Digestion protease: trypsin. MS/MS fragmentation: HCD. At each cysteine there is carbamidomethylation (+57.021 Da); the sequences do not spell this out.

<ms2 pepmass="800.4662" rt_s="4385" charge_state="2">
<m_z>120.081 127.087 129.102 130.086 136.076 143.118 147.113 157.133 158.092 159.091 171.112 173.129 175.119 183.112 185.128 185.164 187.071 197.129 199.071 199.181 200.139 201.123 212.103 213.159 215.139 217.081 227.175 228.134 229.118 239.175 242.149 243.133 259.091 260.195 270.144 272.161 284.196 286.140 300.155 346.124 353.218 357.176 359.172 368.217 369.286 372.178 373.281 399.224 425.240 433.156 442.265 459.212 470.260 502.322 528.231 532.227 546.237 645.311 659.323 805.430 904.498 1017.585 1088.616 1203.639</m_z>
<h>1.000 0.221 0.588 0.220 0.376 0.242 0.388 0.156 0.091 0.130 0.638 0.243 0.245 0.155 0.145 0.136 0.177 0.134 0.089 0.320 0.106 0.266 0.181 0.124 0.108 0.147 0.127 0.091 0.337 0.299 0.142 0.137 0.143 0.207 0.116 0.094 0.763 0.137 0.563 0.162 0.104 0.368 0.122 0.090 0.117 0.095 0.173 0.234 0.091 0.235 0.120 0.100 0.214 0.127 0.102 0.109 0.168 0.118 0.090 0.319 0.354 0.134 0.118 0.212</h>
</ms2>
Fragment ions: y1-H2O (129.102) | y1-NH3 (130.086) | a2 (143.118) | y1 (147.113) | b2 (171.112) | y2 (260.195) | b3 (284.196) | IDA internal (300.155) | SEE internal (346.124) | EEL internal (372.178) | y3 (373.281) | GLID internal (399.224) | SSEE internal (433.156) | y4 (502.322) | y7 (805.430) | y8 (904.498) | y9 (1017.585) | y10 (1088.616) | y11 (1203.639)
Possible identities: {"LGLIDAIVSSEELLK": "50%", "LGIIDAIVSSEELLK": "50%"}
Observed mass: 1598.918 Da